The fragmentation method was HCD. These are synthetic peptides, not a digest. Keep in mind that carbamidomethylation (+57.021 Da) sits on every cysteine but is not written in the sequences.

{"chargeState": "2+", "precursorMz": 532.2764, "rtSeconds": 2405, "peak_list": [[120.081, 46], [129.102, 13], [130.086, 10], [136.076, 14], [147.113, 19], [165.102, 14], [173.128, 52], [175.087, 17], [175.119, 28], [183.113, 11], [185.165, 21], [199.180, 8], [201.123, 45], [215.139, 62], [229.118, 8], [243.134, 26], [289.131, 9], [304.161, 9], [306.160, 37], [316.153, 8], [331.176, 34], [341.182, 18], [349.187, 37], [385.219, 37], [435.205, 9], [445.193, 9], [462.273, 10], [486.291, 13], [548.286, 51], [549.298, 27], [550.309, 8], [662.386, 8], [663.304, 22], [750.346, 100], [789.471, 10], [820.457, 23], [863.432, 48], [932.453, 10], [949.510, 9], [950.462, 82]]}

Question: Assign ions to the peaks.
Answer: 175.12: y1 +R | 306.16: y2 +M | 435.21: y3 +E | 548.29: y4 +L | 750.35: y6 +SD | 863.43: y7 +I | 950.46: y8 +S | 201.12: b2 +IS | 289.13: y2-NH3 | 932.45: y8-H2O | 183.11: b2-H2O | 173.13: a2 | 215.14: int LE-CO | 229.12: int DL | 243.13: int LE | 316.15: int ISD | 445.19: int SDLE

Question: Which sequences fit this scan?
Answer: ISISDLEMR
Assignment confidence: confident, 99%

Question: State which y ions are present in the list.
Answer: y1, y2, y3, y4, y6, y7 and y8.